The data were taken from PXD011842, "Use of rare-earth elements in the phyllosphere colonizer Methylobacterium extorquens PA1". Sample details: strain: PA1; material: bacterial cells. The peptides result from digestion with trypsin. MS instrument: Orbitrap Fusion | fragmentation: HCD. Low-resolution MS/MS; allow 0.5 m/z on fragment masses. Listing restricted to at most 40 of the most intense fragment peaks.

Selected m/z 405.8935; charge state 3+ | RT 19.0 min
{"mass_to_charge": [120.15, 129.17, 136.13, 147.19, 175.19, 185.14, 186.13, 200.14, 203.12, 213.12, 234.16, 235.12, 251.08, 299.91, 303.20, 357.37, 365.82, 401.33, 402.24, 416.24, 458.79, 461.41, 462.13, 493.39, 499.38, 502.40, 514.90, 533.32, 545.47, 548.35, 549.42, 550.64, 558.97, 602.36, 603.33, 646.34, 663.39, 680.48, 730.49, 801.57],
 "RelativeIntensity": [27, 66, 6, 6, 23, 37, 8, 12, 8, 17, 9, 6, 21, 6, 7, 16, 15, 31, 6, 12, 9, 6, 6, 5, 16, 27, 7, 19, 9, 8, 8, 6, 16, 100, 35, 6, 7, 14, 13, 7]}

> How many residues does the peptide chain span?
Number of residues: 11.

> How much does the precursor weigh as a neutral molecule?
The neutral mass is 1214.659 Da, from (m/z − 1.00728) × 3.

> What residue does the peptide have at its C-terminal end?
It is arginine (R).

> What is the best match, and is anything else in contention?
VLSDAKGEIQR
Reliability: very strong
Also possible: none

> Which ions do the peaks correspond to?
{"175.19": "y1", "185.14": "a2", "213.12": "b2", "303.20": "y2", "365.82": "y6(2+)", "401.33": "y7(2+)", "416.24": "y3", "458.79": "y8(2+)", "493.39": "y9-18(2+)", "502.40": "y9(2+)", "545.47": "y4", "558.97": "y10(2+)", "602.36": "y5", "603.33": "y5 13C", "730.49": "y6", "801.57": "y7"}

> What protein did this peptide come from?
methylmalonate-semialdehyde dehydrogenase (CoA acylating) (KEC54_07210, A0AAX3WID3), residues 95 to 105.

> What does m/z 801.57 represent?
It is y7 at m/z 801.57: the last 7 residues (AKGEIQR), charge 1+.

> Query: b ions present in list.
b2.

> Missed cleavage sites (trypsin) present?
1 left uncut: after K6.